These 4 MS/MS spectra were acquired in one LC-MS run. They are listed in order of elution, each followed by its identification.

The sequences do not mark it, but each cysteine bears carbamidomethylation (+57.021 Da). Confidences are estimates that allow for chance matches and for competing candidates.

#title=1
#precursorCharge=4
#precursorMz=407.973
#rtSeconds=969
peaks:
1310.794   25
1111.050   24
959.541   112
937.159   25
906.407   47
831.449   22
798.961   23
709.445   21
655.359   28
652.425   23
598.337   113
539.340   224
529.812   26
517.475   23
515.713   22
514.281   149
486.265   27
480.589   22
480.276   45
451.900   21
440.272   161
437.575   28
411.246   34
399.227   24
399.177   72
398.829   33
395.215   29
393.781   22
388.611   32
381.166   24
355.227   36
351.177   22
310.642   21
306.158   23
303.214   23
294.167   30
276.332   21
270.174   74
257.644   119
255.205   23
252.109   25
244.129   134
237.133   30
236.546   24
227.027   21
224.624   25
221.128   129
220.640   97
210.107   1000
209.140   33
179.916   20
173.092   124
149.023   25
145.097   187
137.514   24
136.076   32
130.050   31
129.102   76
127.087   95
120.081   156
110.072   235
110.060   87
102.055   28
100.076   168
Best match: ATFNHVSYGIVHRK (99%)
Modifications: none
Backbone bonds with an ion: 10 of 13
Peaks accounted for: 110.072 -> immonium H; 539.340 -> y4; 145.097 -> a2; 440.272 -> y3; 120.081 -> immonium F; 173.092 -> b2; 598.337 -> y10 2+; 959.541 -> y8; 220.640 -> y3 2+; 129.102 -> y1-H2O; 270.174 -> y4 2+; 399.177 -> FNH internal; 480.276 -> y8 2+; 355.227 -> y6 2+; 136.076 -> immonium Y; 655.359 -> y11 2+; 486.265 -> y12 3+; 529.812 -> y9 2+; 399.227 -> y10 3+; 303.214 -> y2; 652.425 -> y5; 351.177 -> NHV internal; 709.445 -> y6

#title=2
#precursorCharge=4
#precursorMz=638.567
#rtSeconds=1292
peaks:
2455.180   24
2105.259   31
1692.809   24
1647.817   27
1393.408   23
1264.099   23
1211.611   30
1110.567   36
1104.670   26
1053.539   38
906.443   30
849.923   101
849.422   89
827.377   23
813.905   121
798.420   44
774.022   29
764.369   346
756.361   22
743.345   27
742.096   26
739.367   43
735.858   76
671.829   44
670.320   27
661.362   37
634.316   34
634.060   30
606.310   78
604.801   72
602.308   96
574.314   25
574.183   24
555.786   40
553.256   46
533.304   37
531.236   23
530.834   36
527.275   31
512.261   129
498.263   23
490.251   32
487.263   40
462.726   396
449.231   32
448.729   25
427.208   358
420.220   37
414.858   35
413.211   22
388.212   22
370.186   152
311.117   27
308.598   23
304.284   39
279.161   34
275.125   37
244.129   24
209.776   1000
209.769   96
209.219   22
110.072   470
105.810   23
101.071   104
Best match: RNISMHNAVGGAMTGPGTHQLSSAR isolated at M+1 (90%)
Modifications: none
Backbone bonds with an ion: 14 of 24
Peaks accounted for: 110.072 -> immonium H; 462.726 -> b8 2+; 427.208 -> b7 2+; 764.369 -> y16 2+; 370.186 -> b6 2+; 512.261 -> b9 2+; 813.905 -> y17 2+; 101.071 -> immonium Q; 849.923 -> y18 2+ isotope; 602.308 -> b5; 849.422 -> y18 2+; 606.310 -> y12 2+; 735.858 -> y15 2+; 604.801 -> b12 2+; 671.829 -> y13 2+; 798.420 -> y7; 739.367 -> b6; 555.786 -> y11 2+; 1053.539 -> y10; 661.362 -> y6; 420.220 -> y4; 533.304 -> y5; 1110.567 -> y11; 634.316 -> parent-NH3 4+ isotope; 527.275 -> y10 2+; 1211.611 -> y12; 634.060 -> parent-NH3 4+; 906.443 -> y19 2+; 670.320 -> b13 2+; 574.314 -> a5

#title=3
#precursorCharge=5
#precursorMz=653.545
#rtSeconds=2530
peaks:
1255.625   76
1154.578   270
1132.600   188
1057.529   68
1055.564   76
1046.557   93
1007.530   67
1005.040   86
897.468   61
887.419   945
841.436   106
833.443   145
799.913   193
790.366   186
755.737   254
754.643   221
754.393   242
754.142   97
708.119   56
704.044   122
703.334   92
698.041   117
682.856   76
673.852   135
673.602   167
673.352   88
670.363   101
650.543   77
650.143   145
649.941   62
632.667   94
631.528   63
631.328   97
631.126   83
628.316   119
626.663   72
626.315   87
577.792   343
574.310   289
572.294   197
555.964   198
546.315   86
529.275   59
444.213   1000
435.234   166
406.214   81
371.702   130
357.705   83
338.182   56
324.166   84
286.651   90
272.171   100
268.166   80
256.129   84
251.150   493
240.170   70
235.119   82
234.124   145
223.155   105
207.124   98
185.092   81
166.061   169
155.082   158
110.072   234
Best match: LHSVHPASLDGHLPHPSLITPGLPSMHYPR (99%)
Modifications: none
Backbone bonds with an ion: 18 of 29
Peaks accounted for: 444.213 -> y7 2+; 887.419 -> y7; 251.150 -> b2; 577.792 -> y10 2+; 574.310 -> b5; 1154.578 -> y10; 110.072 -> immonium H; 555.964 -> y15 3+; 572.294 -> y4; 799.913 -> b15 2+; 1132.600 -> b22 2+; 790.366 -> y6; 435.234 -> y3; 155.082 -> PG internal; 650.143 -> parent-NH3 5+; 833.443 -> y15 2+; 673.852 -> b13-H2O 2+; 371.702 -> b7 2+; 704.044 -> b20 3+; 628.316 -> y11 2+; 841.436 -> y23 3+; 223.155 -> a2; 670.363 -> b19 3+; 272.171 -> y2; 632.667 -> b18 3+; 1046.557 -> b20-H2O 2+; 703.334 -> y5; 286.651 -> y4 2+; 626.315 -> b12 2+; 1005.040 -> b19 2+; 546.315 -> a5; 324.166 -> HSV internal; 256.129 -> PAS internal; 235.119 -> y5 3+; 185.092 -> PS internal; 406.214 -> b8-H2O 2+; 268.166 -> PGL internal; 1055.564 -> b20 2+; 682.856 -> b13 2+; 1255.625 -> y11; 649.941 -> parent-H2O 5+; 897.468 -> y25 3+; 529.275 -> b10 2+; 338.182 -> b3

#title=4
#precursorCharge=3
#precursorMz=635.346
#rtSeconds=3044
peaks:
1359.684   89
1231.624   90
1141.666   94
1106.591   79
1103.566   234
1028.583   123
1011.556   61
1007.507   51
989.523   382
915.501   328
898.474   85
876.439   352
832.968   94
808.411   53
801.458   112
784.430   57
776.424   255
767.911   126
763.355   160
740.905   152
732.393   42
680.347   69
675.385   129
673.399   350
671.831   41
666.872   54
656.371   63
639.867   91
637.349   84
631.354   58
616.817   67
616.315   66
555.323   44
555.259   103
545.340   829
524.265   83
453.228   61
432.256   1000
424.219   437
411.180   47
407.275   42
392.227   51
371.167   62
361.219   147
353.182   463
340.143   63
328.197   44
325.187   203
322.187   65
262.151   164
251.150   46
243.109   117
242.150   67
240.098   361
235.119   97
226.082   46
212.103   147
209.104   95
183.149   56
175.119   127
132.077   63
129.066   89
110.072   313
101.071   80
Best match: [Gln->pyro-Glu]-QQIAMAHLINQQIAVSR (99%)
Modifications: cyclisation to pyroglutamate on the N-terminus
Backbone bonds with an ion: 15 of 16
Peaks accounted for: 432.256 -> y4; 545.340 -> y5; 353.182 -> b3; 424.219 -> b4; 989.523 -> b9; 240.098 -> b2; 876.439 -> b8; 673.399 -> y6; 915.501 -> y8; 110.072 -> immonium H; 776.424 -> y14 2+; 1103.566 -> b10; 325.187 -> a3; 262.151 -> y2; 763.355 -> b7; 740.905 -> y13 2+; 361.219 -> y3; 212.103 -> a2; 675.385 -> y12 2+; 175.119 -> y1; 767.911 -> y14-NH3 2+; 1028.583 -> y9; 243.109 -> NQ internal; 801.458 -> y7; 555.259 -> b5; 209.104 -> AH internal; 832.968 -> y15 2+; 1141.666 -> y10; 639.867 -> y11 2+; 1231.624 -> b11; 1359.684 -> b12; 898.474 -> y8-NH3; 101.071 -> immonium Q; 680.347 -> b12 2+; 616.817 -> b11 2+ isotope; 242.150 -> QI internal; 616.315 -> b11 2+; 322.187 -> AHL internal; 340.143 -> MAH internal; 656.371 -> y6-NH3; 371.167 -> NQQ internal; 1011.556 -> y9-NH3; 453.228 -> MAHL internal; 631.354 -> y11-NH3 2+; 784.430 -> y7-NH3; 666.872 -> y12-NH3 2+; 392.227 -> y7-H2O 2+; 411.180 -> AMAH internal; 251.150 -> HL internal; 328.197 -> y6-H2O 2+; 732.393 -> y13-NH3 2+; 671.831 -> b12-NH3 2+

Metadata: The sample under study is from Homo sapiens. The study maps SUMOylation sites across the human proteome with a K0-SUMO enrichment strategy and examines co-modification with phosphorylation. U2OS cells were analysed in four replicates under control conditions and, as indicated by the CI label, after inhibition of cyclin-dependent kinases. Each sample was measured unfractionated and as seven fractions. U2OS cells expressing lysine-deficient SUMO (K0-SUMO); SUMO-conjugated proteins purified, digested with Lys-C, SUMO-modified peptides enriched, measured unfractionated and in fractions F0-F6 on a Q Exactive HF. Conditions of this sample: strain: U2OS; material: cells; extract: SUMO-modified peptides enriched; method: Q Exactive HF, fractionated; fraction: fraction 6. Peptides were fragmented with HCD.